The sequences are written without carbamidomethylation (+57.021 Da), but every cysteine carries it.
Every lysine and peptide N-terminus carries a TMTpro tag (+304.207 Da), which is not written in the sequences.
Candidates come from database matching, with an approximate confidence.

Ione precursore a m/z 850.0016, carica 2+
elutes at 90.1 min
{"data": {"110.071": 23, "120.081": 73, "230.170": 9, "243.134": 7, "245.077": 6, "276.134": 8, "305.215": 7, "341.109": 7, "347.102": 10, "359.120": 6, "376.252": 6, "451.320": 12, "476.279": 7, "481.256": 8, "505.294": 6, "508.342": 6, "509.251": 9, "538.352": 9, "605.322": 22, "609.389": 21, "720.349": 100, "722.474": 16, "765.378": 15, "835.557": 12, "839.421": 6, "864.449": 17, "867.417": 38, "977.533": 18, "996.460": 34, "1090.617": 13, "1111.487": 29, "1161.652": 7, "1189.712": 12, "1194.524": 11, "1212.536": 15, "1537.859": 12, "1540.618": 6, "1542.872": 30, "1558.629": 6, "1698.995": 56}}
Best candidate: AEMEVLLASK
ID confidence: very strong
PTMs: only the fixed ones
Molecular formula: C63[13C]14H133N13[15N]4O22S
Precursor mass error: +0.2 ppm
Backbone bonds with an ion: 8 of 9
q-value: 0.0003
Observed mass: 1697.989 Da
Residues the ladder does not order: M3-E4
Assigned peaks:
parent	1698.995
y3	609.389
b6	977.533
b5	864.449
y4	722.474
b4	765.378
b7	1090.617
y1	451.320
y5	835.557
y2	538.352
b8	1161.652
cleaved tag	305.215
b2	505.294
b1	376.252

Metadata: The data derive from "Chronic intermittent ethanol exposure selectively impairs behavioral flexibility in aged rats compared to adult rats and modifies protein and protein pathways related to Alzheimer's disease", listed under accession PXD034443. Sample organism: Rattus norvegicus. The digestion used trypsin. These spectra were measured on Q Exactive HF.